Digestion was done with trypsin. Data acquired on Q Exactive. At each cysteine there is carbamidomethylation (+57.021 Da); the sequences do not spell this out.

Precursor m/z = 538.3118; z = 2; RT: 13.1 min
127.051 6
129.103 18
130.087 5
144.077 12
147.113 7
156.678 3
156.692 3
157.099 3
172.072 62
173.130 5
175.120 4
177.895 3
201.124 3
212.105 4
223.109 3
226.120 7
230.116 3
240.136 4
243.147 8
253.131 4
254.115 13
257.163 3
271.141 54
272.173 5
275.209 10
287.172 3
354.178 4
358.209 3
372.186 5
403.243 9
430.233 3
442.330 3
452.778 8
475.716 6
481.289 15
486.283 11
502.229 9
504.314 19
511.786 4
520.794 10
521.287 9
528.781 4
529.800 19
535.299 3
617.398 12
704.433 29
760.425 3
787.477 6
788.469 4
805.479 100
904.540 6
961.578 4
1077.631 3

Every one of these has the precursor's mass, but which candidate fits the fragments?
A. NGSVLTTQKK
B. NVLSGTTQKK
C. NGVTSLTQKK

C
Tally of matched b and y ions: 8 for A, 5 for B and 14 for C.

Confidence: near certain
Labelled peaks:
805.479	y7
172.072	b2
271.141	b3
704.433	y6
529.800	p-NH3^2
504.314	y4
129.103	y1-H2O
481.289	y9^2
254.115	b3-NH3
617.398	y5
144.077	a2
275.209	y2
403.243	y7^2
452.778	y8^2
243.147	a3
147.113	y1
904.540	y8
787.477	y7-H2O
173.130	int VT-CO
372.186	b4
130.087	y1-NH3
212.105	int TQ-H2O
253.131	b3-H2O
961.578	y9
354.178	b4-H2O
430.233	int SLTQ
230.116	int TQ
257.163	int QK
358.209	int TQK
157.099	int GV
201.124	int VT